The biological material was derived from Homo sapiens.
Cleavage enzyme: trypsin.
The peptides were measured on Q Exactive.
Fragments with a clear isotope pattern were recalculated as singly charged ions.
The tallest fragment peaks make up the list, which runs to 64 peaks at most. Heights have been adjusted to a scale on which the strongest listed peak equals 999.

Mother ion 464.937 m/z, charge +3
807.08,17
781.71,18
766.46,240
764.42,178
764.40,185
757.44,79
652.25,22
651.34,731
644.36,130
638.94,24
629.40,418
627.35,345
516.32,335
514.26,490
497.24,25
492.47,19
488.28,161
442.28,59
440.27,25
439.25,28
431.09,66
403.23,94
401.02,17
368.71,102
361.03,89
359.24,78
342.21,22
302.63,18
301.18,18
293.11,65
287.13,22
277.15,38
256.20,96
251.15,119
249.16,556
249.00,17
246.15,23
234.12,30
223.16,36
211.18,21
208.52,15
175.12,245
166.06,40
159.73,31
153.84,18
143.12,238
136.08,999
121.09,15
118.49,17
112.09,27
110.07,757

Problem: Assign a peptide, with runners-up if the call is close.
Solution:
  RIEDIHLLVER (prob. 99%)

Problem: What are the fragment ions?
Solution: 175.12 (y1); 403.23 (y3); 516.32 (y4); 629.40 (y5); 766.46 (y6); 440.27 (y7²⁺); 514.26 (b4); 627.35 (b5); 764.40 (b6); 439.25 (b7²⁺); 287.13 (y2-NH3); 497.24 (b4-NH3); 223.16 (internal IH-CO); 251.15 (internal IH); 110.07 (imm(H)); 112.09 (imm(R-NH3))